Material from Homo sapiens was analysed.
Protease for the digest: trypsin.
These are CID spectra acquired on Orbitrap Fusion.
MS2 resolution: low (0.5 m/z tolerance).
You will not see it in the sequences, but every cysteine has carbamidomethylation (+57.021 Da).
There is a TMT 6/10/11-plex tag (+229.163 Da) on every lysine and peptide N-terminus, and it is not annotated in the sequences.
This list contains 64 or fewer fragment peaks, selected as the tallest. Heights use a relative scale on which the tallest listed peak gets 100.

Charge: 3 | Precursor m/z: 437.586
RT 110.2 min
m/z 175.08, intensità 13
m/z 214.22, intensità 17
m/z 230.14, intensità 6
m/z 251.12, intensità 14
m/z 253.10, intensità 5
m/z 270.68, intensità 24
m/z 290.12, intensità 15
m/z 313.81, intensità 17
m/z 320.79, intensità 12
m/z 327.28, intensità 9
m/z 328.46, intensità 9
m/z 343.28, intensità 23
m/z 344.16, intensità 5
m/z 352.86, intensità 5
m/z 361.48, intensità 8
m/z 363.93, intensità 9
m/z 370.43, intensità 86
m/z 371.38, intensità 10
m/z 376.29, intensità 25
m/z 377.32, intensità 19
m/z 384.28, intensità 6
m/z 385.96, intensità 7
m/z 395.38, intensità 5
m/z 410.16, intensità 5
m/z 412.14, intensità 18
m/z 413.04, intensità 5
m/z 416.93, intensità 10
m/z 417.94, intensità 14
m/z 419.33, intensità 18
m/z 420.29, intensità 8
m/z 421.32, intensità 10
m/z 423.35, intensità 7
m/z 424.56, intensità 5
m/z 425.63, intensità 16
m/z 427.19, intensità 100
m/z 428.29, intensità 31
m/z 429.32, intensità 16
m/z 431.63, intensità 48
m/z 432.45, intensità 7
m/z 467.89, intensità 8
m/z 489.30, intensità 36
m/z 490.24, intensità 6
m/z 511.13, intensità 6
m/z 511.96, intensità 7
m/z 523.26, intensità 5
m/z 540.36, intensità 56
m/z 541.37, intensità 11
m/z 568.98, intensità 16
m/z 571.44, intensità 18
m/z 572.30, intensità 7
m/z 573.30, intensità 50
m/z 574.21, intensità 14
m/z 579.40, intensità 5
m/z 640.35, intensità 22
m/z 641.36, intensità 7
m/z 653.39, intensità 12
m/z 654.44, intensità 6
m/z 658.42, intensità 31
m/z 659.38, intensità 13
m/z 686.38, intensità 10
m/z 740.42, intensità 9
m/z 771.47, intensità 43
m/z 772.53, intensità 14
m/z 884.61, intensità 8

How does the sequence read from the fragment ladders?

A precursor at m/z 437.586 with charge 3+ means a neutral mass of 1309.736 Da.

y series, reading in from the C-terminus, initial value water plus a proton (19.018):
y1 175.08: +156.06 = R
y2 290.12: +115.04 = D
y3 427.19: +137.07 = H
y4 540.36: +113.17 = L/I
y5 653.39: +113.03 = L/I
y6 740.42: +87.03 = S
Remainder from the last y ion to MH+: 570.32 = an unassigned stretch

b ladder from the N-terminus, baseline proton = 1.007:
b1 343.28: +342.27 = L/I with the terminal +229.16
b3 571.44: +228.16 = a gap that could be D + L/I, or E + V, or M + P, or N + N
b4 658.42: +86.98 = S
b5 771.47: +113.05 = L/I
b6 884.61: +113.14 = L/I
Remaining mass between the last b ion and MH+ - H2O: 408.12 = an unassigned stretch

Together the steps give L<gap 228.16>SLLHDR, with each open stretch written as its mass. L = Leu or Ile.

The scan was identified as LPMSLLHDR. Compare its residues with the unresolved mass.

PM weighs 228.093, for the gap of 228.16.
Calculated mass 1309.738 Da; observed 1309.736 Da.

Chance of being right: 99%
Peak identities: y1 = 175.08, y2 = 290.12, y3 = 427.19, y3++ = 214.22, y4 = 540.36, y4++ = 270.68, y5 = 653.39, y5++ = 327.28, y6 = 740.42, b1 = 343.28, b3 = 571.44, b4 = 658.42, b5 = 771.47, b6 = 884.61, b8++ = 568.98, y3-NH3 = 410.16, y4-NH3 = 523.26, b4-H2O = 640.35, b4-H2O++ = 320.79, parent-H2O+++ = 431.63, y3 iso1 = 428.29, y4 iso1 = 541.37, b3 iso1 = 572.30, b4-H2O iso1 = 641.36, y5 iso1 = 654.44, b4 iso1 = 659.38, b5 iso1 = 772.53